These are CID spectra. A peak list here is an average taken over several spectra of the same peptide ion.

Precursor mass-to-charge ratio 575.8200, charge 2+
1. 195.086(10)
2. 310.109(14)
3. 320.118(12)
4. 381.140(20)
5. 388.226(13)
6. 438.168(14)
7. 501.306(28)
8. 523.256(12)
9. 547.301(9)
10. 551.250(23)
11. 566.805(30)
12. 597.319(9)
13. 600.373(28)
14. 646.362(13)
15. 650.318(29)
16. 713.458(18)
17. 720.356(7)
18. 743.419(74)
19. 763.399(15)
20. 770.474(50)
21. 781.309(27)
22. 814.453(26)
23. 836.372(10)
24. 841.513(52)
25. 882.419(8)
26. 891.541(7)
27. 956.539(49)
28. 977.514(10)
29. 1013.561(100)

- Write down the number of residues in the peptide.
  Length: 12 residues.

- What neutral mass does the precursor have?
  The m/z less the proton mass (1.00728), all multiplied by 2, is 1149.625 Da.

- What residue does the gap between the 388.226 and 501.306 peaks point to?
  It works out to 113.080, which fits leucine or isoleucine (L/I) (residue mass 113.084).

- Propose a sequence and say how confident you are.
  HGDAGLVIVGGR (very strong, 99%)

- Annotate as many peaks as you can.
  * 388.226 = y4
* 501.306 = y5
* 600.373 = y6
* 713.458 = y7
* 770.474 = y8
* 841.513 = y9
* 956.539 = y10
* 1013.561 = y11
* 195.086 = b2
* 310.109 = b3
* 438.168 = b5
* 551.250 = b6
* 650.318 = b7
* 763.399 = b8
* 523.256 = a6
* 566.805 = p-18(2+)

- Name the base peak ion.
  The ion y11 accounts for m/z 1013.561: the last 11 residues (GDAGLVIVGGR), charge 1+.